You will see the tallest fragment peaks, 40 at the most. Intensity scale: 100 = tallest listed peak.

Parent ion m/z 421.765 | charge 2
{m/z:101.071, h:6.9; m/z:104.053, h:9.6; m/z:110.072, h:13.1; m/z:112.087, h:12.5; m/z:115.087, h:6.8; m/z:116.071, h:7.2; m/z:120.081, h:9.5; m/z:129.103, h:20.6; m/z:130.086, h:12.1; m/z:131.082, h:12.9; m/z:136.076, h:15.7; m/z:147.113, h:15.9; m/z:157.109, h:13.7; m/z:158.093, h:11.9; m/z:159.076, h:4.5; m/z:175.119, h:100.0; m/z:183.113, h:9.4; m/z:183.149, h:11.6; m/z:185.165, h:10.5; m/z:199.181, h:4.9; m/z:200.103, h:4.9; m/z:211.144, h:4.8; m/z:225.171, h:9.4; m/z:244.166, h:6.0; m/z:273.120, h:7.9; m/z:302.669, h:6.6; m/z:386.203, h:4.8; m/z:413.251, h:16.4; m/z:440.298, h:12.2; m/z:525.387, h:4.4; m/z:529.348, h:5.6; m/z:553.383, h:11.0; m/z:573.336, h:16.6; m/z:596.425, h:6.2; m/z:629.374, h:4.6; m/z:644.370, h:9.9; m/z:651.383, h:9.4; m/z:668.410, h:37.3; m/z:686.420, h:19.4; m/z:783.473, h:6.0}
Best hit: RIAVLDR [very high, 99%]
Monoisotopic mass: 841.5134 Da; Bond coverage: 5 of 6; Measured neutral mass: 841.515 Da; Residues the ladder does not order: A3-V4
Peak identities: {"112.087": "imm R-NH3", "157.109": "y1-H2O", "158.093": "y1-NH3", "175.119": "y1", "273.120": "y2-NH3", "386.203": "y3-NH3", "413.251": "precursor-NH3++", "440.298": "b4", "525.387": "a5", "553.383": "b5", "573.336": "y5", "651.383": "b6-NH3", "668.410": "b6", "686.420": "y6"}

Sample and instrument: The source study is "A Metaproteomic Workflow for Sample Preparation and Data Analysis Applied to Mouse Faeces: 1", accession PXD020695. Experimental condition: organism: mouse gut metagenome; material: faeces. Digestion of the proteins employed trypsin. Instrument: Q Exactive HF (fragmentation by HCD).